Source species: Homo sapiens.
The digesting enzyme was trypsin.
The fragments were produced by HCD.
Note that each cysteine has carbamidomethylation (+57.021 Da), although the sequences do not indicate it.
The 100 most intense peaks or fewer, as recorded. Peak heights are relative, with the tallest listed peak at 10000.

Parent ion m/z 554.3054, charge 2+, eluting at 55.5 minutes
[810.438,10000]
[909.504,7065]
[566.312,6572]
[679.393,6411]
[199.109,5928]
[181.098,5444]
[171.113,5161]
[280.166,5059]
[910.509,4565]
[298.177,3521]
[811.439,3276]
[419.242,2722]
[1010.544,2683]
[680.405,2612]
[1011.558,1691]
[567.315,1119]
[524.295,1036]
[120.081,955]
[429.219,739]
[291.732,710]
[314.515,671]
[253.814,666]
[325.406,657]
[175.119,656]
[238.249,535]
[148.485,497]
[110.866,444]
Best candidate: PTVMLFPFR
Estimated confidence: 0.99
Alternative assignments: none in contention
Elemental formula: C54H82N12O11S | Theoretical neutral mass: 1106.5947 Da | Backbone bonds with an ion: 7 of 8 | Protein match: TERF1-interacting nuclear factor 2 (TINF2, Q9BSI4) | Position in protein: 283-291 | Organism: Homo sapiens
Annotated peaks: 175.119 y1, 419.242 y3, 566.312 y4, 679.393 y5, 810.438 y6, 909.504 y7, 1010.544 y8, 199.109 b2, 298.177 b3, 429.219 b4, 181.098 b2-H2O, 280.166 b3-H2O, 524.295 b5-H2O, 171.113 a2, 120.081 imm(F), 567.315 y4 isotope, 811.439 y6 isotope, 910.509 y7 isotope